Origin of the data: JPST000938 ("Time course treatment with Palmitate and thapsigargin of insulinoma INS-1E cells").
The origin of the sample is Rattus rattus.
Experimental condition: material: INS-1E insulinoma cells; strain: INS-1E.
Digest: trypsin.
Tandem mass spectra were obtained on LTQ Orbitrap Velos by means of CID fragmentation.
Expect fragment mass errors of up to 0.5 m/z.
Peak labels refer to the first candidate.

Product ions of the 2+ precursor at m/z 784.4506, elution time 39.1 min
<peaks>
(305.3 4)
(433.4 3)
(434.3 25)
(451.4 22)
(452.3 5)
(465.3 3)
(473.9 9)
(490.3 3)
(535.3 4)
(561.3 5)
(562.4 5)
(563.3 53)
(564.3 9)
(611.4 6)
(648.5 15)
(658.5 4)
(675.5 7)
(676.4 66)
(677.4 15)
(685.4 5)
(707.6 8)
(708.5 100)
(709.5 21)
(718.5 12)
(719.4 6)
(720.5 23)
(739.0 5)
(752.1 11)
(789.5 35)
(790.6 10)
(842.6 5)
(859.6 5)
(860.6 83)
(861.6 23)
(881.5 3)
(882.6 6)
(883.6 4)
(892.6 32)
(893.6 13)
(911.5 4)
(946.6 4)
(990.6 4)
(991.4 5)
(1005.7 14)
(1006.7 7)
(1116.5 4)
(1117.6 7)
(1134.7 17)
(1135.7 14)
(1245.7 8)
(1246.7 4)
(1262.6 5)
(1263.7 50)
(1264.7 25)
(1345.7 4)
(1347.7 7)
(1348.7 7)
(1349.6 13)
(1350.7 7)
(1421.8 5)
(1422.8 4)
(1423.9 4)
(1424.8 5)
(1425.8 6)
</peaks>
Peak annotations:
451.4  y1 +K[iTRAQ8plex]
611.4  y2 +C[Carbamidomethyl]
708.5  y3 +P
892.6  y5 +IA
1005.7  y6 +I
1134.7  y7 +E
434.3  b1 +[iTRAQ8plex]-E
563.3  b2 +E
676.4  b3 +I
789.5  b4 +I
860.6  b5 +A
1117.6  b7 +PC[Carbamidomethyl]
433.4  y1-H2O
658.5  b3-H2O
842.6  b5-H2O
535.3  a2
648.5  a3
452.3  y1 iso1
564.3  b2 iso1
677.4  b3 iso1
709.5  y3 iso1
790.6  b4 iso1
861.6  b5 iso1
893.6  y5 iso1
1006.7  y6 iso1
1135.7  y7 iso1
First choice: [iTRAQ8plex]-EEIIAPC[Carbamidomethyl]K[iTRAQ8plex] 99%
Mods: an iTRAQ 8-plex tag on the N-terminus, carbamidomethylation on C7 and an iTRAQ 8-plex tag on K8; Molecular formula: C55[13C]14H118N16[15N]2O20S; Share of listed intensity explained: 67%; Cleavages seen: 7 of 7; Observed mass: 1566.887 Da